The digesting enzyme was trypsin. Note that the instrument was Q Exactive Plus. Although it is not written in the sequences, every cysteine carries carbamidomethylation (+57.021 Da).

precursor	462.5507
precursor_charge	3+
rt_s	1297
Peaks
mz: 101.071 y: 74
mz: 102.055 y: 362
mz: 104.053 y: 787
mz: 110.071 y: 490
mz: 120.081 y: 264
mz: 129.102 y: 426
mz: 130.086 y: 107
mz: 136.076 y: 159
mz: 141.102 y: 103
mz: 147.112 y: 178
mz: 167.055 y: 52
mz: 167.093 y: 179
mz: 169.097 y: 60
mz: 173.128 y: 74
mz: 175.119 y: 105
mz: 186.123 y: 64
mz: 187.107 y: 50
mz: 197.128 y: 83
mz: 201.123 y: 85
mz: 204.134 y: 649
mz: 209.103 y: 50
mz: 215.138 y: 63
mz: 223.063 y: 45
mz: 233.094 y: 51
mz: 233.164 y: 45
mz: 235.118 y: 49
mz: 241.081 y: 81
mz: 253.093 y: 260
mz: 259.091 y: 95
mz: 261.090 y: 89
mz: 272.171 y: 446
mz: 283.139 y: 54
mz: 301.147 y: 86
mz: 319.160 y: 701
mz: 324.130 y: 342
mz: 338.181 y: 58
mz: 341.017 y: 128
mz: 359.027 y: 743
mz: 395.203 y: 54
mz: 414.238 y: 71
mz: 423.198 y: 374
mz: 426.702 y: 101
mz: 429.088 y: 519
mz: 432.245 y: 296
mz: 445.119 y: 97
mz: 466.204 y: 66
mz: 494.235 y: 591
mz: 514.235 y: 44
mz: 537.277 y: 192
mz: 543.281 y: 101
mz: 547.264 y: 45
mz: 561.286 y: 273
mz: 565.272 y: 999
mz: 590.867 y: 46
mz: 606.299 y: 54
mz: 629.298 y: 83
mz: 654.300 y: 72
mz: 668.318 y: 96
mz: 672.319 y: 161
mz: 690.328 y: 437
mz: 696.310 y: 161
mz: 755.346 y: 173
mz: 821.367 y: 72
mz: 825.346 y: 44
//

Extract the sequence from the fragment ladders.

Precursor m/z 462.5507 at 3+ works out to 1384.630 Da neutral mass.

y series, read from the C-terminus, beginning at water plus a proton (19.018):
y1 147.112: +128.094 = K
y2 204.134: +57.022 = G
y3 319.160: +115.026 = a mass that would fit D
y4 432.245: +113.085 = L/I
y5 561.286: +129.041 = E
y6 690.328: +129.042 = E
y7 821.367: +131.039 = M
End of the y ladder to MH+: 564.27 = residues not identified by this step

Starting from a proton (1.007), the b series reads from the N-terminus:
b2 253.093: +252.086 = a gap, perhaps D + H
b3 324.130: +71.037 = A
b4 423.198: +99.068 = V
b5 494.235: +71.037 = A
b6 565.272: +71.037 = A
b7 696.310: +131.038 = M
b8 825.346: +129.036 = E

From these steps alone: [gap 252.086]AVAAMEEL[gap 115.026]GK. Leu and Ile weigh the same, so both are written L.

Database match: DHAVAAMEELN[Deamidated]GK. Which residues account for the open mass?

252.086 Da is DH, whose residues add up to 252.086.
115.026 Da is N[Deamidated], whose residues add up to 115.027.
Whole peptide: calculated 1384.629 Da, measured 1384.630.

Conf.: 99%
Ions assigned: 102.055 Imm-E, 104.053 Imm-M, 110.071 Imm-H, 129.102 y1-H2O+, 130.086 y1-NH3+, 147.112 y1+, 186.123 y2-H2O+, 187.107 y2-NH3+, 204.134 y2+, 209.103 HA internal, 233.094 ME-CO internal, 241.081 EE-H2O internal, 253.093 b2+, 259.091 EE internal, 261.090 ME internal, 283.139 b6++, 319.160 y3+, 324.130 b3+, 395.203 a4+, 423.198 b4+, 432.245 y4+, 494.235 b5+, 537.277 a6+, 543.281 y5-H2O+, 547.264 b6-H2O+, 561.286 y5+, 565.272 b6+, 668.318 a7+, 672.319 y6-H2O+, 690.328 y6+, 696.310 b7+, 821.367 y7+, 825.346 b8+